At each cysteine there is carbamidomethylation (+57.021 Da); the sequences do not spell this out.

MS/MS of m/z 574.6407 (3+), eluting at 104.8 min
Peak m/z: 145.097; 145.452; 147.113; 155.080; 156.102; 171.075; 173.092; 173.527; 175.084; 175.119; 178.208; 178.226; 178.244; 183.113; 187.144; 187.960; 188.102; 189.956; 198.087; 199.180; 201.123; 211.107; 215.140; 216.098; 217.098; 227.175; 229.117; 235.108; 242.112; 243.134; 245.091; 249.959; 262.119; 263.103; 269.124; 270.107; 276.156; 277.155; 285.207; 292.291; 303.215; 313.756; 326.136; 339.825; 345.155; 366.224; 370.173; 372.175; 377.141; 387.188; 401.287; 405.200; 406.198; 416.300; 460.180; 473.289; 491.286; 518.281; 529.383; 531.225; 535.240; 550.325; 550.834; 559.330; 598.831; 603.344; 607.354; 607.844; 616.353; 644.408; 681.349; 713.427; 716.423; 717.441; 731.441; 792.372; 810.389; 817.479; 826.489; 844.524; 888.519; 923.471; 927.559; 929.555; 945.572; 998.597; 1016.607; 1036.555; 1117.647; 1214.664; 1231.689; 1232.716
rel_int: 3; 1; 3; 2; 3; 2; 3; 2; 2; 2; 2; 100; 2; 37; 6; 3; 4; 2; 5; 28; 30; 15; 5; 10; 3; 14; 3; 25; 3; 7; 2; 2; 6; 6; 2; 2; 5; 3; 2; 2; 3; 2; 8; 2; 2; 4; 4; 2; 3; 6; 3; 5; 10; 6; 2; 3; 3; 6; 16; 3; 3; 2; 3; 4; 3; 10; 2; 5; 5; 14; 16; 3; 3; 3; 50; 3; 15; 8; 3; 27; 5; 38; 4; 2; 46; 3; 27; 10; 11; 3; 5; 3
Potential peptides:
* EVDFNTATLSDILRK, 0.99
Calculated mass: 1720.8996 Da | Precursor mass error: +0.4 ppm | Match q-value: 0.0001 | Observed mass: 1720.900 Da
Peaks accounted for: 731.44 -> y_6 | 945.57 -> y_8 | 201.12 -> a_2 | 844.52 -> y_7 | 1016.61 -> y_9 | 529.38 -> y_4 | 211.11 -> b_2-H2O | 644.41 -> y_5 | 1117.65 -> y_10 | 326.14 -> b_3-H2O | 416.30 -> y_3 | 1231.69 -> y_11 | 607.84 -> y_11-NH3²⁺ | 616.35 -> y_11²⁺ | 559.33 -> y_10²⁺ | 927.56 -> y_8-H2O | 366.22 -> y_6²⁺ | 998.60 -> y_9-H2O | 147.11 -> y_1 | 303.22 -> y_2 | 1214.66 -> y_11-NH3 | 713.43 -> y_6-H2O | 229.12 -> b_2 | 473.29 -> y_8²⁺ | 607.35 -> y_11-H2O²⁺ | 550.33 -> y_10-H2O²⁺
Probably mixed in: LLLEYLEEK [z=2] - 227.18 -> b_2 | 276.16 -> y_2 | 405.20 -> y_3 | 518.28 -> y_4 | 681.35 -> y_5 | 810.39 -> y_6 | 923.47 -> y_7 | 1036.56 -> y_8

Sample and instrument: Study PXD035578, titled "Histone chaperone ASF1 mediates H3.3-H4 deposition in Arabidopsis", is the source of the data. Species: Arabidopsis thaliana. Experimental condition: strain: Col-0; method: IP-MS, 140 min gradient, Orbitrap. Protease for the digest: trypsin. The method of fragmentation was HCD.